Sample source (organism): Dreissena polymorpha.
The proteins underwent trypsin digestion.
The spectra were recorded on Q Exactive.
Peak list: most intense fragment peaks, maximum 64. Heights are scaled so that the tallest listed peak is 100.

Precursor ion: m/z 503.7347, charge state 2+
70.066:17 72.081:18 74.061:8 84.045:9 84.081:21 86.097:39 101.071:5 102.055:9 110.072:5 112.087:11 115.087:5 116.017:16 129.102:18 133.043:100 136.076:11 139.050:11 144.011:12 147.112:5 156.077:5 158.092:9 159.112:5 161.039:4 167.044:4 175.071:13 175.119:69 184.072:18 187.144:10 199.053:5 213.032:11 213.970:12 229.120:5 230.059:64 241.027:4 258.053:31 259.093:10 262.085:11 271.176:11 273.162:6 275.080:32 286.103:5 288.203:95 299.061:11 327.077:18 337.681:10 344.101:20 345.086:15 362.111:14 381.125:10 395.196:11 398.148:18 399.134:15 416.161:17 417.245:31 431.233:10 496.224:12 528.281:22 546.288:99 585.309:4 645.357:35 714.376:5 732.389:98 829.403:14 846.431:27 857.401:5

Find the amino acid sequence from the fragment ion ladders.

The precursor's neutral mass is 1005.455 Da, given m/z 503.7347 and charge 2+.

Starting from water plus a proton (19.018), the y series reads from the C-terminus:
y1 175.119: +156.101 = R
y2 288.203: +113.084 = L/I
y3 417.245: +129.042 = E
y4 546.288: +129.043 = E
y5 645.357: +99.069 = V
y6 732.389: +87.032 = S
y7 846.431: +114.042 = N
From the end of the y ladder to the whole peptide (MH+): 160.03 = C(+57.02)

Stepping through the b ions from the N-terminus, beginning from a proton (1.007):
b2 275.080: +274.073 = possibly C(+57.02) + N (order not shown)
b3 362.111: +87.031 = S

The sequence assigned to this spectrum is C(cam)NSVEEIR, and its computed mass is 1005.455 Da. The mass differences alone cannot distinguish L from I.

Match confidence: 0.99
Labelled peaks:
72.081 → V immonium
84.045 → E-H2O immonium
86.097 → L/I immonium
102.055 → E immonium
112.087 → R-NH3 immonium
133.043 → a1
158.092 → y1-NH3
175.119 → y1
229.120 → VE internal
258.053 → b2-NH3
259.093 → EE internal
271.176 → y2-NH3
275.080 → b2
288.203 → y2
344.101 → b3-H2O
345.086 → b3-NH3
362.111 → b3
417.245 → y3
528.281 → y4-H2O
546.288 → y4
645.357 → y5
714.376 → y6-H2O
732.389 → y6
829.403 → y7-NH3
846.431 → y7